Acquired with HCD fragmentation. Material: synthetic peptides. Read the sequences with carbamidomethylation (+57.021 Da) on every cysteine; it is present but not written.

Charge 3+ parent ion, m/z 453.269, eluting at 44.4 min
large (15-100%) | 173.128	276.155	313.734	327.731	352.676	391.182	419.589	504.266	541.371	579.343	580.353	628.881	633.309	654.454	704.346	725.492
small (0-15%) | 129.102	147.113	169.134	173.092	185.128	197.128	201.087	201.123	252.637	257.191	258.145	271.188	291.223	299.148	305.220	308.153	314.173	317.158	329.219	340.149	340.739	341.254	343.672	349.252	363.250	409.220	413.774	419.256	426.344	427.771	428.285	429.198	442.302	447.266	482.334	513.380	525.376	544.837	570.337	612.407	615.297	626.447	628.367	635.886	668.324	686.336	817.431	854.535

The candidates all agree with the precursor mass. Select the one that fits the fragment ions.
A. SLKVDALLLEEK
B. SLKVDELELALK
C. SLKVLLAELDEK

C, sequence SLKVLLAELDEK. Matched b and y ions: 7 for A, 6 for B and 24 for C.

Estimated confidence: 0.99
Peak labels:
y1	147.113
y2	276.155
y3	391.182
y4	504.266
y4++	252.637
y5	633.309
y5++	317.158
y6	704.346
y6++	352.676
y7	817.431
y7++	409.220
y10++	579.343
y11++	635.886
b2	201.123
b3	329.219
b4	428.285
b5	541.371
b5++	271.188
b6	654.454
b6++	327.731
b7	725.492
b7++	363.250
b8	854.535
b8++	427.771
y1-H2O	129.102
y2-H2O	258.145
y5-H2O	615.297
y5-H2O++	308.153
y6-H2O	686.336
y6-H2O++	343.672
y10-H2O++	570.337
b8-NH3++	419.256
a2	173.128
a5	513.380
parent-H2O+++	447.266
AE-CO internal	173.092
LA internal	185.128
AE internal	201.087
LAE internal	314.173
LKV internal	341.254
AELD internal	429.198